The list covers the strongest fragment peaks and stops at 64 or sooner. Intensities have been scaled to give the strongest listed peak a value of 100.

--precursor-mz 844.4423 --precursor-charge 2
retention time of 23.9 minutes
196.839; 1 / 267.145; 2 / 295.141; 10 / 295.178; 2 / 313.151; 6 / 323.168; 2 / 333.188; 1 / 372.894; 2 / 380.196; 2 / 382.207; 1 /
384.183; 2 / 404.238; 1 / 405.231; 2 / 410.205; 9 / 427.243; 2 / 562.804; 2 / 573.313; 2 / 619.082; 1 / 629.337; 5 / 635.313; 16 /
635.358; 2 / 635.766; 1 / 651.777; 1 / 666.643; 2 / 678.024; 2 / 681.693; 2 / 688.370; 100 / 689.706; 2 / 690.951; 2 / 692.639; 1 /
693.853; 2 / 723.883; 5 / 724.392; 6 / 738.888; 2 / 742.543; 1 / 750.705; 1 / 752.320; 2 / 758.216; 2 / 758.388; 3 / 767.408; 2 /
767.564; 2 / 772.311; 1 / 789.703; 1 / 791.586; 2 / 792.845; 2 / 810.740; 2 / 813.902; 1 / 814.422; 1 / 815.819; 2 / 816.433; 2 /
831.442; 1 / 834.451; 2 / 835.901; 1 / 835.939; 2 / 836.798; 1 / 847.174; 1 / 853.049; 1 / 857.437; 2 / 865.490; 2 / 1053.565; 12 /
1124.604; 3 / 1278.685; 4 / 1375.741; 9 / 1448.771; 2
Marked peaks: 333.188 -> y3 +GTR | 629.337 -> y7 | 758.388 -> y8 +E | 857.437 -> y9 +V | 1053.565 -> y11 +PV | 1124.604 -> y12 +A | 562.804 -> y12++ | 1278.685 -> y14 +PG | 1375.741 -> y15 +P | 688.370 -> y15++ | 723.883 -> y16++ +A | 767.408 -> y17++ +S | 313.151 -> b4 | 410.205 -> b5 +P | 635.313 -> b8 +PGA | 831.442 -> b10 +PV | 295.141 -> b4-H2O | 382.207 -> a5 | 835.939 -> precursor-NH3++
Best match: GPSAPPGAPVVEGPAAGTR
Probability: 99%
Modified residues: none | Elemental formula: C73H118N22O24 | Backbone bonds with an ion: 10 of 18 | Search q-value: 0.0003 | Source protein: Gag-pol (Q9N1T7) | Protein positions: 160-178 | Taxon: Sus scrofa | Measured neutral mass: 1686.870 Da

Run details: The biological material was derived from Sus scrofa domesticus. The sample: strain: WSL (wild boar lung cell line); material: cells; genotype: overexpression of ASFV pI73R-GFP. Proteolysis: trypsin. Tandem mass spectra were obtained on timsTOF Pro.